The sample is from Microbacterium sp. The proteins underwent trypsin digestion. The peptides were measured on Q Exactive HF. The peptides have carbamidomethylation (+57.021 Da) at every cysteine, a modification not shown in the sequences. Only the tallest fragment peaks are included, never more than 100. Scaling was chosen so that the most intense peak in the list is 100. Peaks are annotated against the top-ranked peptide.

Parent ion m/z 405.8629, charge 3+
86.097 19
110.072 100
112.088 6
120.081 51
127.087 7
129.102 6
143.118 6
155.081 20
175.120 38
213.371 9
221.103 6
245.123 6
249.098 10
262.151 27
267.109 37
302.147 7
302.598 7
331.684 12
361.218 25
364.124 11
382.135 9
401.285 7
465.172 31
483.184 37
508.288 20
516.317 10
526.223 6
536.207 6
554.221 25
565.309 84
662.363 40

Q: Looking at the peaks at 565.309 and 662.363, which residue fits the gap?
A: With a residue mass of 97.053, proline (P) matches the gap of 97.054.

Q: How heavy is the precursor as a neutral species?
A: Applying (m/z − 1.00728) × 3 yields 1214.567 Da.

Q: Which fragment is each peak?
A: y1 +R = 175.120, y2 +S = 262.151, y3 +V = 361.218, y4 +F = 508.288, y5 +G = 565.309, y6 +P = 662.363, y6^2 = 331.684, b2 +HE = 267.109, b3 +D = 382.135, b4 +T = 483.184, b5 +A = 554.221, y2-NH3 = 245.123, b2-H2O = 249.098, b3-H2O = 364.124, b4-H2O = 465.172, b5-H2O = 536.207, a5 = 526.223, internal PG-CO = 127.087, internal PG = 155.081, internal PGF = 302.147, imm H = 110.072, imm R-NH3 = 112.088, imm F = 120.081

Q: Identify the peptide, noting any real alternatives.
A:
  HEDTAPGFVSR - firm, 99%

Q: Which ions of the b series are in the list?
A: b2, b3, b4 and b5.

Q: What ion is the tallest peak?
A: Assignment for m/z 110.072: imm H, i.e. the immonium ion of histidine.

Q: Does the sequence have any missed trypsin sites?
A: No missed sites.

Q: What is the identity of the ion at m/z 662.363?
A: The ion y6 gives the peak at m/z 662.363; it corresponds to the last 6 residues (PGFVSR), charge 1+.